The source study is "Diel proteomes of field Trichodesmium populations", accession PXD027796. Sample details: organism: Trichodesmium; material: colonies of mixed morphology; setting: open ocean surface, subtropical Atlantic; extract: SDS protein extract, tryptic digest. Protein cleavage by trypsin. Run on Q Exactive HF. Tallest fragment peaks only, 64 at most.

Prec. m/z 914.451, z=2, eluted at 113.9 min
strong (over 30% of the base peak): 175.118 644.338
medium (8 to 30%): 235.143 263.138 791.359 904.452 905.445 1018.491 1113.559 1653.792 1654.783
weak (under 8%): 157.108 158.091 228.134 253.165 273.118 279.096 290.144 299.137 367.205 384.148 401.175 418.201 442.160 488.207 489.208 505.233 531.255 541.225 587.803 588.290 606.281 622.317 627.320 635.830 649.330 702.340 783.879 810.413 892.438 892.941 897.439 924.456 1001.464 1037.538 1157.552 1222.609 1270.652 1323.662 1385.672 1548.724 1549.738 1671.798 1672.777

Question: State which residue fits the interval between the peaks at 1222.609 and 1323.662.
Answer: With a residue mass of 101.048, threonine (T) matches the gap of 101.053.

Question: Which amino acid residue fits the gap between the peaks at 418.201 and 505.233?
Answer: They sit 87.032 apart, and that matches serine (S) (residue mass 87.032).

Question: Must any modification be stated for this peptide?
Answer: None.

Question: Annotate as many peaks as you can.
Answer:
* 175.118 = y1
* 290.144 = y2
* 418.201 = y3
* 505.233 = y4
* 606.281 = y5
* 791.359 = y7
* 904.452 = y8
* 1018.491 = y9
* 587.803 = y10^2
* 644.338 = y11^2
* 263.138 = b2
* 541.225 = b4
* 810.413 = b6
* 924.456 = b7
* 1037.538 = b8
* 1222.609 = b10
* 1323.662 = b11
* 1653.792 = b14
* 157.108 = y1-H2O
* 158.091 = y1-NH3
* 273.118 = y2-NH3
* 401.175 = y3-NH3
* 488.207 = y4-NH3
* 1001.464 = y9-NH3
* 1157.552 = y10-NH3
* 1270.652 = y11-NH3
* 635.830 = y11-NH3^2
* 1385.672 = y12-NH3
* 1548.724 = y13-NH3
* 235.143 = a2
* 905.445 = p-H2O^2
* 228.134 = int NL
* 279.096 = int YD
* 442.160 = int YYD
* 1549.738 = y13-NH3 iso1
* 1654.783 = b14 iso1

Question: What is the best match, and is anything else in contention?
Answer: VYYDLRNLGQTSQDR (very strong)

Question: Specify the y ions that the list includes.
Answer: y1, y2, y3, y4, y5, y7, y8, y9, y10 and y11.

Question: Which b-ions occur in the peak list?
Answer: b2, b4, b6, b7, b8, b10, b11 and b14.